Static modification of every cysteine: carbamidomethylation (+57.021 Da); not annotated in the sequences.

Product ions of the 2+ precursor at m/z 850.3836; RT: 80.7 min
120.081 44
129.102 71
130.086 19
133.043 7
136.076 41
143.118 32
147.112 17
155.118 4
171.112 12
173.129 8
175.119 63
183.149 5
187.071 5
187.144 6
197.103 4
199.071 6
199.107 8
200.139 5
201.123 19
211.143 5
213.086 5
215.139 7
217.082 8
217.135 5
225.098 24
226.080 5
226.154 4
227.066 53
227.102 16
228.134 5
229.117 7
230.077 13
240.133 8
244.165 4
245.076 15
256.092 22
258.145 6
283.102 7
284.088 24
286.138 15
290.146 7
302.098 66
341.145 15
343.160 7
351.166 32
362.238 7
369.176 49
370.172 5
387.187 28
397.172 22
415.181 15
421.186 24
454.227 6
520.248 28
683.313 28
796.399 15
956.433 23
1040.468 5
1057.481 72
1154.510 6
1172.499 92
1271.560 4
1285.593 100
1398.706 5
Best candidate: EDGILDTCLYVMDR
Confidence: 99%
Modified residues: only the fixed ones; Chemical formula: C71H114N18O26S2; Monoisotopic mass: 1698.7593 Da; Explained intensity: 63%; Backbone bonds with an ion: 12 of 13; Order not fixed by the main ion series: E1-D2
Peaks accounted for: 133.043: C(cam) immonium | 136.076: Y immonium | 143.118: GI-28 internal | 171.112: GI internal | 175.119: y1 | 201.123: LD-28 internal | 217.082: a2 | 227.066: b2-18 | 229.117: LD internal | 245.076: b2 | 284.088: b3-18 | 286.138: DGI internal | 290.146: y2 | 302.098: b3 | 387.187: a4 | 397.172: b4-18 | 415.181: b4 | 421.186: y3 | 520.248: y4 | 683.313: y5 | 796.399: y6 | 956.433: y7 | 1057.481: y8 | 1172.499: y9 | 1285.593: y10

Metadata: The sample was sourced from Homo sapiens. Recorded for this sample: clinical group: rheumatoid arthritis; material: CD8+ T cells; method: LC-MS/MS Q Exactive. Fragmentation type: HCD.